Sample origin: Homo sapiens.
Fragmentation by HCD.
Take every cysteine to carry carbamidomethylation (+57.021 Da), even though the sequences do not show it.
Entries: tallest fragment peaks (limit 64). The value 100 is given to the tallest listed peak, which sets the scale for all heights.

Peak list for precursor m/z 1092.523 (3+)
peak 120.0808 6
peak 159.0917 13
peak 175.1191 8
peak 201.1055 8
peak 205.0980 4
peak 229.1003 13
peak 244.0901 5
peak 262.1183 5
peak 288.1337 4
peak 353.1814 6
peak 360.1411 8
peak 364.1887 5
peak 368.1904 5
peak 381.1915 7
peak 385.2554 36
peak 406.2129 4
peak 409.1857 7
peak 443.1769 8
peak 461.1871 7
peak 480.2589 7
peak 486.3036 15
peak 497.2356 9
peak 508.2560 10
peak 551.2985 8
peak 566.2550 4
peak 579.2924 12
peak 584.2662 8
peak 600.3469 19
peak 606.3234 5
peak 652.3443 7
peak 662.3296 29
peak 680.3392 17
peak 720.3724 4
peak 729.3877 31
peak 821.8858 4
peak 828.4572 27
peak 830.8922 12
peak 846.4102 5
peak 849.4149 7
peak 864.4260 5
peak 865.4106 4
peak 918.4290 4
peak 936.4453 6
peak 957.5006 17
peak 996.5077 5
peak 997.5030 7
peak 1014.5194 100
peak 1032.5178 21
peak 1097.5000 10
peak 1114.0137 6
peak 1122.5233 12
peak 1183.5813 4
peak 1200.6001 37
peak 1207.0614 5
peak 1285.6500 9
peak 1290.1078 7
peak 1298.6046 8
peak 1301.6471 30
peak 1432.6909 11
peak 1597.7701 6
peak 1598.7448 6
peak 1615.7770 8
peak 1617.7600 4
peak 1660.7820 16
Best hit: GFGFVATPSPAPGVNESPMMTWGEVENTPLR
Certainty: 0.99
Molecular formula: C146H219N37O45S2; Monoisotopic mass: 3274.5427 Da; Bond coverage: 21 of 30; Protein: Splicing factor ESS-2 homolog (ESS2, Q96DF8); Protein positions: 297-327; Order taken from the database: G1-F2, P8-S9, P10-A11, P12-V14, N15-S17, P18-M19, P29-L30
Identified fragments: {"y9": 1014.5194, "y10": 1200.6001, "y3": 385.2554, "y6": 729.3877, "y11": 1301.6471, "b7-H2O": 662.3296, "y7": 828.4572, "b11": 1032.5178, "y5": 600.3469, "b7": 680.3392, "y8": 957.5006, "y14": 1660.7820, "y4": 486.3036, "PM internal": 229.1003, "immonium W": 159.0917, "y14²⁺": 830.8922, "y20²⁺": 1122.5233, "b6": 579.2924, "y12": 1432.6909, "b5": 508.2560, "PGVNE internal": 497.2356, "b14": 1285.6500, "PM-CO internal": 201.1055, "PGVNES internal": 584.2662, "y1": 175.1191, "a6": 551.2985, "y24²⁺": 1298.6046, "b17": 1615.7770, "PMM internal": 360.1411, "y24-NH3²⁺": 1290.1078, "a5": 480.2589, "PMMT internal": 461.1871, "a7": 652.3443, "a4": 381.1915, "y9-NH3": 997.5030, "b4": 409.1857, "b17-NH3": 1598.7448, "immonium F": 120.0808, "y20-NH3²⁺": 1114.0137, "PSPA internal": 353.1814, "b17-H2O": 1597.7701, "y9-H2O": 996.5077, "b9": 864.4260, "b9-H2O": 846.4102, "PGVN internal": 368.1904, "b3": 262.1183, "b2": 205.0980, "TW internal": 288.1337, "y14-H2O²⁺": 821.8858, "y15-H2O²⁺": 865.4106, "y10-NH3": 1183.5813}